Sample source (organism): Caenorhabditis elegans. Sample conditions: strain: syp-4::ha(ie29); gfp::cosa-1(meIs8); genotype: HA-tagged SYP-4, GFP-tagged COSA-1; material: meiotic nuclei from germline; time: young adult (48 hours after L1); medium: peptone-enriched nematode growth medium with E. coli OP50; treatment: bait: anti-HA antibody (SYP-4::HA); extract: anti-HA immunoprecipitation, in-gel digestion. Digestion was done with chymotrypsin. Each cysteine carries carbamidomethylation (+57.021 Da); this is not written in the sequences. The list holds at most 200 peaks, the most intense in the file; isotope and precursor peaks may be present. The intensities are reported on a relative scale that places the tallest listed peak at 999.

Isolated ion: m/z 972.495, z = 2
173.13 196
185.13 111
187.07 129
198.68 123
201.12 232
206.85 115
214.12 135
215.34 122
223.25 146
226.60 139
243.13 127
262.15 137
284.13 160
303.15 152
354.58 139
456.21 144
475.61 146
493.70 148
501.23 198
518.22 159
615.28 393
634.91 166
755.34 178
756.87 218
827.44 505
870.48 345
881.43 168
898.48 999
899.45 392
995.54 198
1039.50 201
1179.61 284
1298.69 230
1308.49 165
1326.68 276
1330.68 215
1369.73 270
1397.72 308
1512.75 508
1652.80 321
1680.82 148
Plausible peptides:
* LSGNEIGRAPPSFADASIAA (secure, 99%)
Elemental formula: C84H134N24O29
Monoisotopic mass: 1942.9749 Da
Bonds covered: 10 of 19
Peptide ends: one end was not made by the enzyme
Residues the ladder does not order: L1-S2, G3-E5, G7-R8, P11-S12, A16-A20
Peaks accounted for: 1330.68 = y14; 201.12 = b2; 501.23 = b5; 827.44 = b8; 898.48 = b9; 995.54 = b10; 1179.61 = b12; 1326.68 = b13; 1397.72 = b14; 1512.75 = b15; 756.87 = b15²⁺; 1652.80 = b17-H2O; 173.13 = a2; 870.48 = a9; 1298.69 = a13; 1369.73 = a14; 185.13 = IA internal; 187.07 = AD internal; 243.13 = EI internal; 518.22 = PSFAD internal; 615.28 = PPSFAD internal